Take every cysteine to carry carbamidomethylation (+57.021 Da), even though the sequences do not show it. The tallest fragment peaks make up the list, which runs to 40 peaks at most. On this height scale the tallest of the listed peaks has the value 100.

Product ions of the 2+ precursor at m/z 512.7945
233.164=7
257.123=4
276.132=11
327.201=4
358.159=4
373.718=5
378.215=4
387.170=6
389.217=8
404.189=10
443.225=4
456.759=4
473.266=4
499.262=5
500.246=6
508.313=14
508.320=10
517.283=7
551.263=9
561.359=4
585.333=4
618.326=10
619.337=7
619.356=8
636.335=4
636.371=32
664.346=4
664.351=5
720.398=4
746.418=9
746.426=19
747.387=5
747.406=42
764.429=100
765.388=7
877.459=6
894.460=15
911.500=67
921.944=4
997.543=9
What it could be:
- IFQQFITK - 99%
Modified residues: none; Intensity explained: 66%; Backbone bonds with an ion: 5 of 7; From protein: DUF2490 domain-containing protein (D1632_08875, A0A3M7LCB8); Position in protein: 104-111; Protein's organism: Chryseobacterium nematophagum
Assignments:
- a(2), 233.164
- internal-QQ, 257.123
- internal-FQ, 276.132
- y(6)-H2O^2, 373.718
- b(3), 389.217
- b(4)-H2O, 499.262
- b(4)-NH3, 500.246
- y(4), 508.313
- internal-FQQF, 551.263
- y(5), 636.371
- b(5), 664.346
- y(6)-H2O, 746.418
- y(6)-NH3, 747.406
- y(6), 764.429
- y(7), 911.500

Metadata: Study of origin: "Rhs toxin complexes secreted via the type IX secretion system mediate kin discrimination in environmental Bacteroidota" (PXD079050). The sample comes from Chryseobacterium nematophagum. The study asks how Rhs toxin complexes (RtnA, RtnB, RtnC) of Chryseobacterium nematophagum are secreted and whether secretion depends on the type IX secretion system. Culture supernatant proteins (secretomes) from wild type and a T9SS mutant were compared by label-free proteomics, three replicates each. Sample conditions: material: culture supernatant (secreted proteins); time: overnight culture; extract: TCA precipitation. The digest was prepared with trypsin. Run on timsTOF HT.